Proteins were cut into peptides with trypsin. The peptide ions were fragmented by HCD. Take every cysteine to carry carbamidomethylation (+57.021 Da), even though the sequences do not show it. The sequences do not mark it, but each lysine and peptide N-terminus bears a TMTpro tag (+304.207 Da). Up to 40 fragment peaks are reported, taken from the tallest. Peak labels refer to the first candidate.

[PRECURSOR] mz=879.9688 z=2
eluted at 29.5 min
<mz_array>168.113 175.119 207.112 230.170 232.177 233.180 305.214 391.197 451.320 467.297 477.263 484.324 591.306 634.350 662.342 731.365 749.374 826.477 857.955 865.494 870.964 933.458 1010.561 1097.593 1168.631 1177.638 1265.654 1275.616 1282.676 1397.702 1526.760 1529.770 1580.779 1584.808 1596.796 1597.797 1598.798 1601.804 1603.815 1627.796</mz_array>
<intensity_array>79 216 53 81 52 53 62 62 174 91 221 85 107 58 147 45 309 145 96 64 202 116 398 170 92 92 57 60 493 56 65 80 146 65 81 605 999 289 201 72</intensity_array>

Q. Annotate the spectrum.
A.
m/z 1282.676: y(13)
m/z 1010.561: y(10)
m/z 749.374: b(5)
m/z 477.263: b(2)
m/z 175.119: y(1)
m/z 870.964: prec-18^2+
m/z 1097.593: y(11)
m/z 662.342: b(4)
m/z 826.477: y(8)
m/z 933.458: b(7)
m/z 591.306: b(3)
m/z 1168.631: y(12)
m/z 467.297: y(4)-17
m/z 484.324: y(4)
m/z 1584.808: b(14)
m/z 305.214: intact tag
m/z 1275.616: b(11)
m/z 634.350: a(4)
m/z 1265.654: y(13)-17
m/z 1397.702: y(14)
m/z 731.365: b(5)-18

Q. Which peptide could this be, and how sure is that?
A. {"GDNASPSPSGTPLVR": "almost certain, 99%"}

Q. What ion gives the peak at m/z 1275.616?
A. The ion observed at m/z 1275.616 is b(11). It represents the first 11 residues (GDNASPSPSGT), charge 1+.